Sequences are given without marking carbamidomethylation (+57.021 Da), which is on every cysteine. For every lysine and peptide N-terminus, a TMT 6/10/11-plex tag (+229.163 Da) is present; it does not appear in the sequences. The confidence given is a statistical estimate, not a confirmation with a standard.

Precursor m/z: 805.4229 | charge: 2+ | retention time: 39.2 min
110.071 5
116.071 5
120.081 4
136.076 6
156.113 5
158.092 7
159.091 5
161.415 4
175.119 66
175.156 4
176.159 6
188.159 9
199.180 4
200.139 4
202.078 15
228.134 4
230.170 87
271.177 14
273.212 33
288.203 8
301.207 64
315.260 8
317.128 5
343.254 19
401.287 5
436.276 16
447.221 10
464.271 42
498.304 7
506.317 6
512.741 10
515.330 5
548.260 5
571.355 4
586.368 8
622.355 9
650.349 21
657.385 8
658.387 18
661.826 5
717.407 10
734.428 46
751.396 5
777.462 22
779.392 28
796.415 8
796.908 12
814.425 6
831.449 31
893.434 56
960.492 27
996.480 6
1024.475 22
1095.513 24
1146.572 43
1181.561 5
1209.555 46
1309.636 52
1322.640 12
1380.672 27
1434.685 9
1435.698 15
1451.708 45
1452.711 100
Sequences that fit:
#1 AYWENMANIIR | 0.65
#2 AYWENMANILR | 0.35
I/L variants: identical fragment masses.
What each peak is (best match): Y immonium 136.076, y1-NH3 158.092, W immonium 159.091, y1 175.119, internal-NI-CO 200.139, internal-NI 228.134, intact tag 230.170, y2-NH3 271.177, a1 273.212, y2 288.203, b1 301.207, internal-NMA 317.128, y3 401.287, a2 436.276, b2 464.271, y4-NH3 498.304, y4 515.330, y5 586.368, a3 622.355, b3 650.349, y6 717.407, a4 751.396, b4 779.392, precursor-H2O^2+ 796.415, precursor-NH3^2+ 796.908, y7-NH3 814.425, y7 831.449, b5 893.434, y8 960.492, a6 996.480, b6 1024.475, b7 1095.513, y9 1146.572, a8 1181.561, b8 1209.555, y10 1309.636, b9 1322.640

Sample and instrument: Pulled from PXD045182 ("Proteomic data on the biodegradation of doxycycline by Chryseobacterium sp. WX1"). The sample material stems from Chryseobacterium sp. P567. The sample: strain: WX1; material: cells; time: 24 h; medium: doxycycline degradation medium. Digestion protease: trypsin. The instrument in this experiment was Orbitrap Exploris 480; ions were fragmented by HCD.